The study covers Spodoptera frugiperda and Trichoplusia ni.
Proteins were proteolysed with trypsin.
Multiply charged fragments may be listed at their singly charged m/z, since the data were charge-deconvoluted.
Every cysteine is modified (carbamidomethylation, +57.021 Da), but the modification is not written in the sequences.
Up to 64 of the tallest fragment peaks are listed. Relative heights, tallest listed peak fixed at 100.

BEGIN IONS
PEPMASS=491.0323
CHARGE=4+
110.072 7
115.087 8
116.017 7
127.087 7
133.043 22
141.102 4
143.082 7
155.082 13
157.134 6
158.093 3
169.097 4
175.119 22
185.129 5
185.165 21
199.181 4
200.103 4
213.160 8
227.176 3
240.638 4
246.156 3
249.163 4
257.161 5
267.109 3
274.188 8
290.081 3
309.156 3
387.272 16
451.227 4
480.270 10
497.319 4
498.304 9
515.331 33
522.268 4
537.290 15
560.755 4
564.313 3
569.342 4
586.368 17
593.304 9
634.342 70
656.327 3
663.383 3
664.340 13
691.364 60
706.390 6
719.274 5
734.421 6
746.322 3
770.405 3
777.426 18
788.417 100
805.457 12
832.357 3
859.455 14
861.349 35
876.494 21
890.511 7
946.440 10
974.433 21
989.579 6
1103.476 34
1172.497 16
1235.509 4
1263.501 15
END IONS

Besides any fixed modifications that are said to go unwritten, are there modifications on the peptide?
No, none.

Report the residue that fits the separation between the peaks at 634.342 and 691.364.
The distance between the peaks is 57.022, which fits the residue mass of glycine (G), 57.021.

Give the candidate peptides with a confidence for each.
VLALHEAAALLAPGPGPHAR (0.99)

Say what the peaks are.
H immonium (110.07); internal-AA-CO (115.09); internal-PG-CO (127.09); internal-AP-CO (141.10); internal-AA (143.08); internal-PG (155.08); internal-LA-CO (157.13); y1-NH3 (158.09); internal-AP (169.10); y1 (175.12); internal-LA (185.13); a2 (185.17); internal-LL-CO (199.18); b2 (213.16); internal-LL (227.18); y4^2 (240.64); y2 (246.16); internal-HE (267.11); internal-PGPG (309.16); internal-ALHE (451.23); y4 (480.27); y5 (537.29); y6 (634.34); b6 (663.38); y7 (691.36); b7 (734.42); y8 (788.42); b8 (805.46); y9 (859.46); b9 (876.49); b10 (989.58)

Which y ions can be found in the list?
y1, y2, y4, y5, y6, y7, y8 and y9.

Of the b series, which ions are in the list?
b2, b6, b7, b8, b9 and b10.

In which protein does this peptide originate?
Muscle-specific protein 300 kDa isoform X1 (LOC118265080, A0A9R0F4L3, Spodoptera frugiperda), residues 16840 to 16859.

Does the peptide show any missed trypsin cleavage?
No site was missed.